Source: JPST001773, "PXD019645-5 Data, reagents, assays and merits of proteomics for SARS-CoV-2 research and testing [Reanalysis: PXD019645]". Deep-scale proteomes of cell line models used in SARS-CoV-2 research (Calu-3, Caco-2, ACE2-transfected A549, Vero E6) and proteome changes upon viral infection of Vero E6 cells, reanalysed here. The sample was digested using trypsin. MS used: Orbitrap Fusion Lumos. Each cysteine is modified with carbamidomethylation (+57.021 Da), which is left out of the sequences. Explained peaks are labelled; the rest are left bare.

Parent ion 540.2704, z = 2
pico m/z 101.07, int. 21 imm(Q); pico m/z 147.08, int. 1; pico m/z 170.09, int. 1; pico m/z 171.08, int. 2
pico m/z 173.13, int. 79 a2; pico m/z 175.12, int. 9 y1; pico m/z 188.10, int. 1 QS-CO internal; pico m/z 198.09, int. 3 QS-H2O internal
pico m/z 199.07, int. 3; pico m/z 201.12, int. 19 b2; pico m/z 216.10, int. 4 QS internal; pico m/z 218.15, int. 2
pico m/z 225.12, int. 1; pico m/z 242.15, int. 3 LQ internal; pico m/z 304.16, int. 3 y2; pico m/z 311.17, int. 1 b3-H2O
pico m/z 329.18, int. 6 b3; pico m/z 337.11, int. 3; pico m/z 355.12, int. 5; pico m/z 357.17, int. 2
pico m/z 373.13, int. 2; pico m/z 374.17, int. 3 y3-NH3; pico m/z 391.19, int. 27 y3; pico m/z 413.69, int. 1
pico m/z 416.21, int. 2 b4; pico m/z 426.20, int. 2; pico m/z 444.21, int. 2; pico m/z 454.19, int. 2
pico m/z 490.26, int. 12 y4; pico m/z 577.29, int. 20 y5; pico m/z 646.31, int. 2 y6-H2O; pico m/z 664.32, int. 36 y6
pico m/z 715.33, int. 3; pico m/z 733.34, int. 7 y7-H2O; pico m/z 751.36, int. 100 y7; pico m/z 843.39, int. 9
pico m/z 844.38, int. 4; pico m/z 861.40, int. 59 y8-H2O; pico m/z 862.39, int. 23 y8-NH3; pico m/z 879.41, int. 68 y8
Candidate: SLQSSSVSER
Posterior probability: 0.99
PTMs: none
Formula: C42H74N14O19
Calculated mass: 1078.5255 Da
Intensity explained: 92%
Precursor neutral mass: 1078.526 Da
Order taken from the database: S1-L2